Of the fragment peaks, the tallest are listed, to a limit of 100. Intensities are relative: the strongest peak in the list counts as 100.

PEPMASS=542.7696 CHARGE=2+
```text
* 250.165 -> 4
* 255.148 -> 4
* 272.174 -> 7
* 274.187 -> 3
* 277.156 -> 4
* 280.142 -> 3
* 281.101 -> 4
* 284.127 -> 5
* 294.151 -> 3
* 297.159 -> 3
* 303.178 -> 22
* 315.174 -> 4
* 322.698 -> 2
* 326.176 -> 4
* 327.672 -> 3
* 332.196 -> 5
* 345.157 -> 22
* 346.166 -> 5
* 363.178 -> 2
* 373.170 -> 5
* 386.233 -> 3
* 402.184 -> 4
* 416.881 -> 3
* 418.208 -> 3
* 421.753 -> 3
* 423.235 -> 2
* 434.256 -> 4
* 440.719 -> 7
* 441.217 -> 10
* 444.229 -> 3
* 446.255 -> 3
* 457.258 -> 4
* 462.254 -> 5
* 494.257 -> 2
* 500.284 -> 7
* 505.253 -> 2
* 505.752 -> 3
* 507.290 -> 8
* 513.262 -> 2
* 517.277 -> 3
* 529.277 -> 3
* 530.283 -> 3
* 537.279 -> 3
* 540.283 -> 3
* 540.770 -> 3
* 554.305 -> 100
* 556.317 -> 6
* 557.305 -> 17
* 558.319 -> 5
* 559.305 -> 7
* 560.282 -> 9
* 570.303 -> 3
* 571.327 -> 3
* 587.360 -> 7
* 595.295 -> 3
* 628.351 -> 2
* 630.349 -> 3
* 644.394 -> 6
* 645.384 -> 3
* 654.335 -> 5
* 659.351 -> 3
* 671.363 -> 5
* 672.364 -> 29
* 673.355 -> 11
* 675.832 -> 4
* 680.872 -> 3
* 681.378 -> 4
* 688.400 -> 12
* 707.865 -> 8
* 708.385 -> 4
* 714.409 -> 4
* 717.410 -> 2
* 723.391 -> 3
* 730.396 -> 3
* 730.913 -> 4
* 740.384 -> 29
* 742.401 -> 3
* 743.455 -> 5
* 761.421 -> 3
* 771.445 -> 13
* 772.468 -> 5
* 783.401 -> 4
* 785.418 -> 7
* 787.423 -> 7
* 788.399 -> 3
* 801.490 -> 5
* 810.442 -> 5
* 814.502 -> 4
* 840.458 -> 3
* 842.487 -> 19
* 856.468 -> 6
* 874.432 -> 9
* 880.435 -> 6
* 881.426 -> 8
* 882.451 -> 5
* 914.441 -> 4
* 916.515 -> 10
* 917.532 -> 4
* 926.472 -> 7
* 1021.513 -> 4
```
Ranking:
  SAWWPNAPR 99%
Protein: Heat shock protein 70 family protein (MXAN_5323, Q1D1K0)
Identified fragments: {"272.174": "y2", "457.258": "y4", "554.305": "y5", "740.384": "y6", "926.472": "y7", "345.157": "b3", "255.148": "y2-NH3", "326.176": "y3-NH3", "537.279": "y5-NH3"}

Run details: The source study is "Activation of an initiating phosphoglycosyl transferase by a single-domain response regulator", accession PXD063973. The biological material was derived from Myxococcus xanthus DK 1622. The sample: strain: DK1622 background; material: cells. Peptides were produced with trypsin as the protease. How were the spectra acquired? On Orbitrap Exploris 480, using HCD.